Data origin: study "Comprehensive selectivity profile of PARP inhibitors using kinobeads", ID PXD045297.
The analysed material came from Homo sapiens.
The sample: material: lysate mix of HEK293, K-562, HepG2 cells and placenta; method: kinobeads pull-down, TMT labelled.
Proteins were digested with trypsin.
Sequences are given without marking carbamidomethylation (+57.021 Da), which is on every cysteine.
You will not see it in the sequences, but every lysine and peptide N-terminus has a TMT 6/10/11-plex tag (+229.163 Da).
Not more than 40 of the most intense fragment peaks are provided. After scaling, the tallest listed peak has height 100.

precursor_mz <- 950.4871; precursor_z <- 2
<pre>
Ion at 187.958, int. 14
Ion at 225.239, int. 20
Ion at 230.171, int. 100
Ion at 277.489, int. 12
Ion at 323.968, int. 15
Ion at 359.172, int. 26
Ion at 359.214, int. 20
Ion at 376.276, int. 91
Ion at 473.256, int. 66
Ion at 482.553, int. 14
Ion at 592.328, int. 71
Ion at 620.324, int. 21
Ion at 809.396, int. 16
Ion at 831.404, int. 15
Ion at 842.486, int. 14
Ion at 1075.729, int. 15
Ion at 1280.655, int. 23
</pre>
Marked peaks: intact tag (230.171), int NFP (359.172), b1 (359.214), y1 (376.276), b2 (473.256), a3 (592.328), b3 (620.324), y5 (809.396), y9 (1280.655)
Potential peptides:
1. ENFPNFLSGCEK [low, 60%]
2. ENFPNFLSACDK [very low, 25%]
The evidence is split between these peptides.
Neutral mass: 1898.960 Da